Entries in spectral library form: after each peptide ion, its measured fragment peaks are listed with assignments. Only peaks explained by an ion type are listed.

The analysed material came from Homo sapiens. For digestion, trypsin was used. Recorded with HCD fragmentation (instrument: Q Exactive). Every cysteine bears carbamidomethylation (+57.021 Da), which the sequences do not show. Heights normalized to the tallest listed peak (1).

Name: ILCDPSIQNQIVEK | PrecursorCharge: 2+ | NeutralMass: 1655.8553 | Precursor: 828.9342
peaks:
129.101, 0.250 "y1-H2O"; 133.043, 0.504 "imm. C(cam)"; 147.111, 0.288 "y1"; 199.180, 0.753 "a2"; 227.174, 0.373 "b2"; 258.144, 0.217 "y2-H2O"; 375.222, 0.154 "y3"; 502.235, 0.160 "b4"; 578.321, 0.146 "y10++"; 578.819, 0.161 "y10++ isotope";
730.414, 0.336 "y6"; 841.435, 0.193 "y7-NH3"; 858.469, 0.243 "y7"; 1058.580, 0.248 "y9"; 1155.633, 1.000 "y10"; 1270.658, 0.218 "y11"; 1430.680, 0.280 "y12"
Certainty: 99%

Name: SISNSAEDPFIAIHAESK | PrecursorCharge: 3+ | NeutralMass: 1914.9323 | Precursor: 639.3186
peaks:
147.112, 0.020 "y1"; 159.077, 0.056 "SA internal"; 173.092, 0.023 "y3-H2O++"; 173.128, 1.000 "a2"; 174.086, 0.029 "SN-CO internal"; 201.086, 0.034 "AE internal"; 201.123, 0.196 "b2"; 202.082, 0.201 "SN internal"; 209.103, 0.057 "y4-NH3++"; 216.134, 0.023 "y2-H2O";
217.133, 0.125 "PF-CO internal"; 227.066, 0.026 "ED-H2O internal"; 234.145, 0.115 "y2"; 245.075, 0.042 "ED internal"; 245.128, 0.128 "PF internal"; 251.150, 0.039 "IH internal"; 255.108, 0.019 "NSA-H2O internal"; 270.108, 0.025 "SAE-H2O internal"; 270.144, 0.022 "b3-H2O"; 271.103, 0.146 "SNS-H2O internal";
273.119, 0.025 "NSA internal"; 288.119, 0.028 "SAE internal"; 288.155, 0.031 "b3"; 289.113, 0.124 "SNS internal"; 316.112, 0.019 "AED internal"; 320.134, 0.044 "HAE-H2O internal"; 322.186, 0.082 "AIH internal"; 338.145, 0.049 "HAE internal"; 345.177, 0.048 "y3-H2O"; 358.212, 0.067 "PFI internal";
360.154, 0.085 "DPF internal"; 363.186, 0.040 "y3"; 378.207, 0.020 "y7++"; 393.221, 0.062 "AIHA internal"; 403.147, 0.051 "SAED internal"; 425.177, 0.042 "HAES internal"; 429.249, 0.081 "PFIA internal"; 434.223, 0.144 "y4"; 451.231, 0.025 "IHAE internal"; 489.197, 0.032 "EDPF internal";
542.331, 0.028 "PFIAI internal"; 553.274, 0.042 "y5-H2O"; 556.808, 0.191 "y10++"; 571.282, 0.425 "y5"; 614.322, 0.044 "y11++"; 684.366, 0.174 "y6"; 737.393, 0.020 "y7-H2O"; 755.402, 0.419 "y7"; 868.487, 0.224 "y8"; 1015.555, 0.103 "y9";
1094.598, 0.035 "y10-H2O"; 1112.607, 0.503 "y10"; 1227.639, 0.122 "y11"; 1356.677, 0.064 "y12"; 1427.711, 0.033 "y13"
Certainty: 99%